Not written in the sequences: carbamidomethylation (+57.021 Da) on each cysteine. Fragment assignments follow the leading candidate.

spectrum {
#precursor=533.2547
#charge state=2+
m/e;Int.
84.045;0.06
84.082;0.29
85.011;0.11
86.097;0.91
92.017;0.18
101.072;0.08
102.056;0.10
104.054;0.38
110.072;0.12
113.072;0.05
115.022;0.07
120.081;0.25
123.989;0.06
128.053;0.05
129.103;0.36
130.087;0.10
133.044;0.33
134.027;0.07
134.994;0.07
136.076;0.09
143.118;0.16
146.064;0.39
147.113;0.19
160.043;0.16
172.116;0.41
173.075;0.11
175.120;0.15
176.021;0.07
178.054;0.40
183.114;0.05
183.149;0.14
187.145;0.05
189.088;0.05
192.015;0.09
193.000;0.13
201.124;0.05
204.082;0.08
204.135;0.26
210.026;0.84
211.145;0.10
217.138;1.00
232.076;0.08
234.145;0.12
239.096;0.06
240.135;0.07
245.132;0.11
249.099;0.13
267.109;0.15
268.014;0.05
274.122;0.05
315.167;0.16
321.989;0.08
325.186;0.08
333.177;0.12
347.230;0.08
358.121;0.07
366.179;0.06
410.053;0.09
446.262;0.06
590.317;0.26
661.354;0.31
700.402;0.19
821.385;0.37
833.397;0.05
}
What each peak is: y(1) +K = 147.113; y(2) +G = 204.135; y(3) +E = 333.177; y(4) +L = 446.262; y(6) +GS = 590.317; y(7) +A = 661.354; y(8) +C = 821.385; b(2) +ML = 245.132; y(1)-18 = 129.103; y(1)-17 = 130.087; y(3)-18 = 315.167; a(2) = 217.138; imm E-18 = 84.045; imm K-17 = 84.082; imm L/I = 86.097; imm E = 102.056; imm M = 104.054; imm C(cam) = 133.044
Putative peptide: MLCAGSLEGK, probability 99%
Modified residues: only the fixed ones
Calculated mass: 1064.4995 Da
Intensity explained: 47%
Cleavages seen: 7 of 9
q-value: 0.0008
Protein match: Transmembrane protease serine 11E (TMPRSS11E, Q9UL52)
Taxon: Homo sapiens
Order not fixed by the main ion series: M1-L2, G5-S6

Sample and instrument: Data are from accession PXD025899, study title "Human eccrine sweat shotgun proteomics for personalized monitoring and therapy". The sample was prepared from Homo sapiens. Proteolytic enzyme: trypsin. Mass spectrometer: Q Exactive Plus. Peaks come from MaxQuant's processed lists, in which most multiply charged fragments are given as 1+.